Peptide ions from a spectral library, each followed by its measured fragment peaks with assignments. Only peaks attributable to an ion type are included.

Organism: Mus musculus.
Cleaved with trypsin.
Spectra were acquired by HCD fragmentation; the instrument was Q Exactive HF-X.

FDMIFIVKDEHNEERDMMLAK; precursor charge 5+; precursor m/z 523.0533
331.23	24	y3
360.16	33	int(DMI)
374.24	20	int(IFI)
394.14	36	b3
479.23	10	a4
497.24	23	y8++
507.23	25	b4
582.60	43	y14+++
615.63	49	y15+++
653.32	38	y16+++
687.31	30	y11++
702.34	92	y17+++
751.84	39	y12++
809.35	94	y13++
873.40	100	y14++
922.93	99	y15++
1053.00	8	y17++
1122.51	5	y9
1236.56	10	y10
1617.68	5	y13
Confidence in the match: 0.99

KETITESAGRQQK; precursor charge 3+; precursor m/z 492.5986
129.10	100	y1-H2O
130.09	46	y1-NH3
147.11	90	y1
240.14	12	b2-H2O
258.14	11	b2
502.76	12	y9++
609.83	16	y11++
610.33	19	y11++ 13C
674.35	17	y12++
774.42	11	y7
903.46	5	y8
1004.51	11	y9
1117.61	2	y10
Confidence in the match: 0.99

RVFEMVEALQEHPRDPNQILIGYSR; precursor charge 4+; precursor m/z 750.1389
300.16	16	int(VEA)
373.19	38	b6-NH3++
446.22	12	b7++
482.24	62	y4
595.32	72	y5
663.33	30	b5
708.41	97	y6
726.36	80	b18+++
764.91	81	y13++
962.49	100	b8
1054.04	33	y18++
1075.56	38	b9
1089.04	31	b18++
1160.64	21	y10
1203.61	14	b10
1332.66	23	b11
Confidence in the match: 0.99

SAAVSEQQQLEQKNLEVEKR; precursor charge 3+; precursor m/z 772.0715
159.08	50	b2
175.12	20	y1
230.11	80	b3
301.19	15	a4
329.18	11	b4
660.37	8	y5
885.48	14	y14++
993.52	100	y16++
1015.59	21	y8
1043.05	23	y17++
1143.64	6	y9
1272.69	11	y10
Confidence in the match: 0.99